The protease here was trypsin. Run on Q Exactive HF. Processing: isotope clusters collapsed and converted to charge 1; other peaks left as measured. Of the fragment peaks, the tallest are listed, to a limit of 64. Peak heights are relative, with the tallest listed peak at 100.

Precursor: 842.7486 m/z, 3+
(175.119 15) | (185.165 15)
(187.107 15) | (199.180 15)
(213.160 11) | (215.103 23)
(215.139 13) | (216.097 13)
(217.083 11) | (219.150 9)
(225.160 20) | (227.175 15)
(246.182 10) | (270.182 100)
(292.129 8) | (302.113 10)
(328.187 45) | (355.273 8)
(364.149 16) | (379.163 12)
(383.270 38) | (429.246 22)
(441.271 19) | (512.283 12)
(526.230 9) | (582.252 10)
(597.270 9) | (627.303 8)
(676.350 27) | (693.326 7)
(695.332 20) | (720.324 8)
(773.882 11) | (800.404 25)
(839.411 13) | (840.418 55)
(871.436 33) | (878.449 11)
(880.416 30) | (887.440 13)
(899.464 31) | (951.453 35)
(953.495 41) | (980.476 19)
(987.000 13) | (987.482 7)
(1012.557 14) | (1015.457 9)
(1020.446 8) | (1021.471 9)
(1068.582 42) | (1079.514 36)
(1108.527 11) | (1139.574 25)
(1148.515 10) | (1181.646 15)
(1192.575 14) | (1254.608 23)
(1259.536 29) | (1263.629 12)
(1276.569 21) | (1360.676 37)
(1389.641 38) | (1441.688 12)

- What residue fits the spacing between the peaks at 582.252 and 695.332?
  The gap amounts to 113.080; the matching residue is leucine or isoleucine (L/I) at residue mass 113.084.

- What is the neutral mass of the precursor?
  2525.224 Da, i.e. (m/z − 1.00728) × 3.

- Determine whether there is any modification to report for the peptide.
  No, there is none to report.

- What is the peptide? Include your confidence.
    SEFVQEFIWPALQANALYEDR - secure

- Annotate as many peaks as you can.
  175.119,y(1)
217.083,b(2)
364.149,b(3)
582.252,y(4)
695.332,y(5)
720.324,b(6)
773.882,y(13)(2+)
880.416,y(7)
951.453,y(8)
980.476,b(8)
1079.514,y(9)
1192.575,y(10)
1263.629,b(10)
1360.676,y(12)

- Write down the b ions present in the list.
  b2, b3, b6, b8 and b10.

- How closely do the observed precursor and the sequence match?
  The error is +0.5 ppm relative to the theoretical m/z of 842.7482.